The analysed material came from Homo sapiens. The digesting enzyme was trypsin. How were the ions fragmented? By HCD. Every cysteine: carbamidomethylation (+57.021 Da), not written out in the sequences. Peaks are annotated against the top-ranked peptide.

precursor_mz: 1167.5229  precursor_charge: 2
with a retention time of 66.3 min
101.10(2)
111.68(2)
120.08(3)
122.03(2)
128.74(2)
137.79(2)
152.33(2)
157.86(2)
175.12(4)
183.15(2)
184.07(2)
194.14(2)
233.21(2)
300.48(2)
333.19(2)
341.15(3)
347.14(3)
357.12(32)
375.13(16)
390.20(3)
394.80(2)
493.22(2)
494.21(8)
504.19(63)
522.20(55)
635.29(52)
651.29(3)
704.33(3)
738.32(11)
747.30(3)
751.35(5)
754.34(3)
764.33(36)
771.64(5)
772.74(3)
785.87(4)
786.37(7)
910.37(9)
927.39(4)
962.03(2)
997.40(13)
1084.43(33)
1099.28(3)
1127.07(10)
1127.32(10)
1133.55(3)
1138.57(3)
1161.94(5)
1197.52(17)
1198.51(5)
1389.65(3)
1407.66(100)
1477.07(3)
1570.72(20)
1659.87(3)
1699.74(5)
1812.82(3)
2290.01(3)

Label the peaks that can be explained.
120.08: imm. F; 175.12: y1+; 333.19: y3+; 347.14: a3+; 357.12: b3-H2O+; 375.13: b3+; 390.20: int(FLE); 493.22: y4+; 494.21: a4+; 504.19: b4-H2O+; 522.20: b4+; 635.29: b5+; 651.29: y6+; 704.33: y14++; 738.32: y7+; 747.30: b6-NH3+; 764.33: b6+; 785.87: y15++; 786.37: y15++ iso1; 910.37: y9+; 927.39: b7+; 997.40: y10+; 1084.43: y11+; 1197.52: y12+; 1389.65: y14-H2O+; 1407.66: y14+; 1570.72: y15+; 1699.74: y16+

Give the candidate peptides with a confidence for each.
[Acetyl]-MNSFLEYPILSSGDSGTCSAR - 99%